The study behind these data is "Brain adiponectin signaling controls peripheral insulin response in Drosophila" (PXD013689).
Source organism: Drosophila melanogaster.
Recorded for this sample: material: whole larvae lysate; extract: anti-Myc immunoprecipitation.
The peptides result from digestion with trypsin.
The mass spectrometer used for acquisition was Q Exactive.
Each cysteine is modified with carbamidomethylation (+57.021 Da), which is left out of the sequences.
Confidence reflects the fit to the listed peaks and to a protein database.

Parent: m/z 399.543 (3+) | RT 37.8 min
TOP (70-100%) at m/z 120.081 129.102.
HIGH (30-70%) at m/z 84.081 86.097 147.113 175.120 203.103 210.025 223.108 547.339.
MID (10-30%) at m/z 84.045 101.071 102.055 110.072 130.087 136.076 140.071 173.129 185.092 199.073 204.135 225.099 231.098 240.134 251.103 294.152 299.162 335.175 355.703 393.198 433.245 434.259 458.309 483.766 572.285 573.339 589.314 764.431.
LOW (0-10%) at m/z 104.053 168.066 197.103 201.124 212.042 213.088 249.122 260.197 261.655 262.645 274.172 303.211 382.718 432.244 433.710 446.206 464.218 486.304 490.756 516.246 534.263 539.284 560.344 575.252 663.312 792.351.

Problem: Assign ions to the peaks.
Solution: 120.081 imm F; 129.102 y1-H2O; 84.081 imm K-NH3; 147.113 y1; 203.103 a2; 130.087 y1-NH3; 84.045 imm E-H2O; 764.431 y7; 102.055 imm E; 433.245 y8²⁺; 483.766 y9²⁺; 231.098 b2; 539.284 y10-H2O²⁺; 560.344 y5; 382.718 y7²⁺; 432.244 y4; 213.088 b2-H2O

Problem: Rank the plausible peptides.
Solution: TETTGFKEGVK, confident, 99%